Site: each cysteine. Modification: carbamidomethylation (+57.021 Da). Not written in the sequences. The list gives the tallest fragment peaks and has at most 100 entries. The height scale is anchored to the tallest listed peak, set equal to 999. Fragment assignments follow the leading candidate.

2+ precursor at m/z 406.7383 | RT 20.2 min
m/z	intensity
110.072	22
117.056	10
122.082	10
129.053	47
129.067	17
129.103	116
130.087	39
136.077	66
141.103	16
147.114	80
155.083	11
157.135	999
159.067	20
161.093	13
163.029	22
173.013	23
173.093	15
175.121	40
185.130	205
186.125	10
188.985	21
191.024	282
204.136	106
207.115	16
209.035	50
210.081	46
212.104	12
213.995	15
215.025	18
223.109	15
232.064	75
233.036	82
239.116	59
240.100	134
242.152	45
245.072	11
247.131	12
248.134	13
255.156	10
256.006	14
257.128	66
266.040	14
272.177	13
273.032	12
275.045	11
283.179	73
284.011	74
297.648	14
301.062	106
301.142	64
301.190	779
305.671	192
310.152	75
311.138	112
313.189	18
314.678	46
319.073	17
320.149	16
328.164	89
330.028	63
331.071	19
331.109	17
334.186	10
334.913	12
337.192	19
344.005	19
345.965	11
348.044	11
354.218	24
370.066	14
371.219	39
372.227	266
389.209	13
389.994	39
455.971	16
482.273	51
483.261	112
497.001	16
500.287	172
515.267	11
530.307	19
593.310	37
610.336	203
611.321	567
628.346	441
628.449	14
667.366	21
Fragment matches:
- a_2+, 157.135
- y_3+, 301.190
- y_6-NH3+, 611.321
- y_6+, 628.346
- y_4+, 372.227
- b_2+, 185.130
- y_5+, 500.287
- y_1-H2O+, 129.103
- y_5-NH3+, 483.261
- y_2+, 204.136
- internal-QQA, 328.164
- y_1+, 147.114
- y_3-H2O+, 283.179
- internal-QQ, 257.128
- y_6++, 314.678
- internal-IQ, 242.152
- y_1-NH3+, 130.087
- y_7++, 371.219
- y_4-H2O+, 354.218
- b_3+, 313.189
- internal-PG, 155.083
- y_2-H2O+, 186.125
Candidate: AIQQAPGK
Reliability: 99%
Modified residues: none
Elemental formula: C35H61N11O11
Calculated mass: 811.4552 Da
Mass error: +8.4 ppm
Share of listed intensity explained: 63%
Cleavages seen: 7 of 7
Neutral mass: 811.462 Da
Stretches of unproven order: none

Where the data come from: Organism(s): Homo sapiens. Fragment ions were generated by HCD.